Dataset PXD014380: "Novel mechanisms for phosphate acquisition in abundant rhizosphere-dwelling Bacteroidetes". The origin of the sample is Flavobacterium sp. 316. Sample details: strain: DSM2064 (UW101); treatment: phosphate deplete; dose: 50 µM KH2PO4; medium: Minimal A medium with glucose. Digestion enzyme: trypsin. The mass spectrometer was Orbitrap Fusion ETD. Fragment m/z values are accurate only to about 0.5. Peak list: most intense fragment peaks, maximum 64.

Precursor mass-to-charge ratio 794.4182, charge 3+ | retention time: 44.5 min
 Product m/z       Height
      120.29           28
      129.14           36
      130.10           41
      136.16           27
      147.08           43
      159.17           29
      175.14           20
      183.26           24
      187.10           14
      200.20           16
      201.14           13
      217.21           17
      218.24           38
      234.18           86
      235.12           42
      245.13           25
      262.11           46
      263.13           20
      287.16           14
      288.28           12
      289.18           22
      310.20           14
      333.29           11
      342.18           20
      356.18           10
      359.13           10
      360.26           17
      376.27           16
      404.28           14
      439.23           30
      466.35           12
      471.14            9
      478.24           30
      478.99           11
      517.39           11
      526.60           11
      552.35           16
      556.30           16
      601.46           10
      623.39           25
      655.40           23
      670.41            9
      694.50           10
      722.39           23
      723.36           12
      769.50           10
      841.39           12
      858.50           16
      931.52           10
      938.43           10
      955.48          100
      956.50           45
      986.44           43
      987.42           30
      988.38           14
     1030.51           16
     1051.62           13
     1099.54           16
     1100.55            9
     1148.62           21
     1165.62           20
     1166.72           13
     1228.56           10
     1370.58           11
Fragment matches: y1 = 147.08 | y2 = 234.18 | y3 = 333.29 | y4 = 404.28 | y5 = 517.39 | y8 = 858.50 | y9 = 955.48 | y9²⁺ = 478.24 | y11 = 1165.62 | b2 = 262.11 | b3 = 376.27 | b8 = 931.52 | b8²⁺ = 466.35 | b9 = 1030.51 | y1-H2O = 129.14 | y1-NH3 = 130.10 | y8-NH3 = 841.39 | y9-NH3 = 938.43 | b2-NH3 = 245.13 | b3-NH3 = 359.13 | y19-H2O²⁺ or y10-NH3 = 1051.62 | immonium F = 120.29 | immonium W = 159.17 | y9 13C = 956.50 | y11 13C = 1166.72
Leading candidate: NFNPAIHHVWPIPPDEIAVSK (confidence 0.99)
Modifications: none; Elemental formula: C112H165N29O29; Theoretical neutral mass: 2380.2328 Da; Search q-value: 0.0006; Measured neutral mass: 2380.233 Da